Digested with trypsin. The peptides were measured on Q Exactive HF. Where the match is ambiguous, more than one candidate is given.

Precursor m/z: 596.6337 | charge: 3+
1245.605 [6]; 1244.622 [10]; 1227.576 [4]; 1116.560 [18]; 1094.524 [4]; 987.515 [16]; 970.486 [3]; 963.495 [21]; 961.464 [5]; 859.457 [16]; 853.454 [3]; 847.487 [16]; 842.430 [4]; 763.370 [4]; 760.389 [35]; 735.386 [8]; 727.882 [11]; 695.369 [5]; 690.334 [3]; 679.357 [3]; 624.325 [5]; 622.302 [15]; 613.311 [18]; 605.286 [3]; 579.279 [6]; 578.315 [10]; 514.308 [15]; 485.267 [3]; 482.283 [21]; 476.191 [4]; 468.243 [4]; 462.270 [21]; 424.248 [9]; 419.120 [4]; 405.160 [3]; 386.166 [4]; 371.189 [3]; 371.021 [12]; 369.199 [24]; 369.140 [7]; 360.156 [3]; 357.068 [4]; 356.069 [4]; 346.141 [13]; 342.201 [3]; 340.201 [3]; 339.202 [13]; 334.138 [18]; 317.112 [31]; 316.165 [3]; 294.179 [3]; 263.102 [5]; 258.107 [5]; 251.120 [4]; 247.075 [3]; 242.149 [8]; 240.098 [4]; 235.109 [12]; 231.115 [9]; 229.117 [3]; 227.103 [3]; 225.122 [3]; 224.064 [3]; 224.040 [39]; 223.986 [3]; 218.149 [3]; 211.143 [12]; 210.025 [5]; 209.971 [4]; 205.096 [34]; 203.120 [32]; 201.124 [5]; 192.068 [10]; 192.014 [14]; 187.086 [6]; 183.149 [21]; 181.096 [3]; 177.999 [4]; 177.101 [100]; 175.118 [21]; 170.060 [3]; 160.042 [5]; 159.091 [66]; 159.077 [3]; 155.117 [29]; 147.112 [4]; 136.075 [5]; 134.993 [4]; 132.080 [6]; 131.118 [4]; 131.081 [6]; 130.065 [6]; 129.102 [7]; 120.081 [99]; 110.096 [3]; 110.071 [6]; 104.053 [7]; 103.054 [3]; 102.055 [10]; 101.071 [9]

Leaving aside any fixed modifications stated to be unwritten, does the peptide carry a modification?
No modifications to list.

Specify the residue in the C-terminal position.
Arginine, written R.

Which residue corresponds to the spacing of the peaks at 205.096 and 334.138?
A residue mass of 129.043, that of glutamate (E), matches the observed gap of 129.042.

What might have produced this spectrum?
GFEPLQEQVFMLGHR
How sure: near certain
Could also be: none in contention

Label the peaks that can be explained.
175.12 (y1); 369.20 (y3); 482.28 (y4); 760.39 (y6); 859.46 (y7); 987.52 (y8); 1116.56 (y9); 1244.62 (y10); 679.36 (y11^2); 727.88 (y12^2); 205.10 (b2); 334.14 (b3); 842.43 (y7-NH3); 970.49 (y8-NH3); 187.09 (b2-H2O); 177.10 (a2); 339.20 (internal-PLQ); 371.19 (internal-LQE); 386.17 (internal-QEQ); 468.24 (internal-EPLQ); 695.37 (internal-PLQEQV); 101.07 (imm(Q)); 102.06 (imm(E)); 104.05 (imm(M)); 110.07 (imm(H)); 120.08 (imm(F))

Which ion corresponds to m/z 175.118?
The ion at m/z 175.118 is y1, corresponding to the last residue (R), charge 1+.

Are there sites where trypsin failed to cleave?
Missed sites: 0.

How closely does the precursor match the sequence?
Error in ppm: -1.8 (calculated m/z 596.6348).